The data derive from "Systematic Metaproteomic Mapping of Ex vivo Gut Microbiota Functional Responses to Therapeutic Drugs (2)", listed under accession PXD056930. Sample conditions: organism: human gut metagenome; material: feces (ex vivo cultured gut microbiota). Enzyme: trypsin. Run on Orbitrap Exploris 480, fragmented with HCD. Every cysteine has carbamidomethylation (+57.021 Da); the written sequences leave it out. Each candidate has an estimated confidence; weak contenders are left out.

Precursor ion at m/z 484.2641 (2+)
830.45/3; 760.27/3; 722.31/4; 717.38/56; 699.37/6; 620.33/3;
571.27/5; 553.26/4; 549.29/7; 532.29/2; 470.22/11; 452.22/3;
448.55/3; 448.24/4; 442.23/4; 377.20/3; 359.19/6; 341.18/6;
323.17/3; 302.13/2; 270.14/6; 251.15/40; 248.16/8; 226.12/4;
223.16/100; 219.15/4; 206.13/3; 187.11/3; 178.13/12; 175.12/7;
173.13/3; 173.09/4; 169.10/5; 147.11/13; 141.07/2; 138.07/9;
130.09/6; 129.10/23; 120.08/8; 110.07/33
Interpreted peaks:
* 110.07 = immonium H
* 129.10 = y1-H2O
* 130.09 = y1-NH3
* 147.11 = y1
* 169.10 = int. PA
* 173.09 = int. AT
* 223.16 = a2
* 248.16 = y2
* 251.15 = b2
* 270.14 = int. PAT
* 302.13 = int. TAE
* 341.18 = int. PATA
* 359.19 = y7(2+)
* 377.20 = y3
* 448.24 = y4
* 470.22 = int. PATAE
* 549.29 = y5
* 571.27 = int. PATAET
* 620.33 = y6
* 699.37 = y7-H2O
* 717.38 = y7
Peptide call: HIPATAETK (0.99)
PTMs: none; Elemental formula: C42H70N12O14; Calculated monoisotopic mass: 966.5134 Da; Mass error: +0.2 ppm; Bonds covered: 7 of 8; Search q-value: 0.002; Measured neutral mass: 966.514 Da; Residues the ladder does not order: H1-I2